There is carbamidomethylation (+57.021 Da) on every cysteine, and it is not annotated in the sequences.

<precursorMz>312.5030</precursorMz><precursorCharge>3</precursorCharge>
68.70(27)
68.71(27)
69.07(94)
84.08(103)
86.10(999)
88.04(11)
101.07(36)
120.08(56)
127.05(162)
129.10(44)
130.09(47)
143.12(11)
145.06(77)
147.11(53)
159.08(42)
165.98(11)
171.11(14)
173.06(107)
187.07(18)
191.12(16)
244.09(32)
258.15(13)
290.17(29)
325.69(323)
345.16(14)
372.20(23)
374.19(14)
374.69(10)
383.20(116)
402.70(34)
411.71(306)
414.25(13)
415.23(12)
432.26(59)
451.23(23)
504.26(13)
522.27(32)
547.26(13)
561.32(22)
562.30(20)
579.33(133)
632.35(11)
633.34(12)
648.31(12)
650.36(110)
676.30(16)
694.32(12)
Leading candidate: IGDAFREK
Conf.: 0.99
Other contenders: -
Calculated monoisotopic mass: 934.4872 Da
Intensity explained: 85%
Backbone bonds with an ion: 6 of 7
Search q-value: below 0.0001
Organism: Mus musculus
Measured neutral mass: 934.487 Da
Order taken from the database: R6-E7
Interpreted peaks:
86.10 Imm-L/I
325.69 y5^2+
411.71 y7^2+
579.33 y4
383.20 y6^2+
650.36 y5
173.06 int GD
84.08 Imm-K-NH3
145.06 int GD-CO
432.26 y3
120.08 Imm-F
147.11 y1
130.09 y1-NH3
129.10 y1-H2O
159.08 int DA-CO
402.70 y7-H2O^2+
244.09 int GDA
290.17 y4^2+
561.32 y4-H2O
562.30 y4-NH3
187.07 int DA
374.19 y6-H2O^2+
171.11 b2
504.26 int AFRE
258.15 a3
414.25 y3-H2O
633.34 y5-NH3
415.23 y3-NH3
143.12 a2
88.04 Imm-D
632.35 y5-H2O
374.69 y6-NH3^2+

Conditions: organism=Mus musculus. Experimental condition: material: primary hepatocytes; genotype: liver-specific Cluh knockout. Proteolysis was carried out with trypsin. Acquisition: HCD on Q Exactive.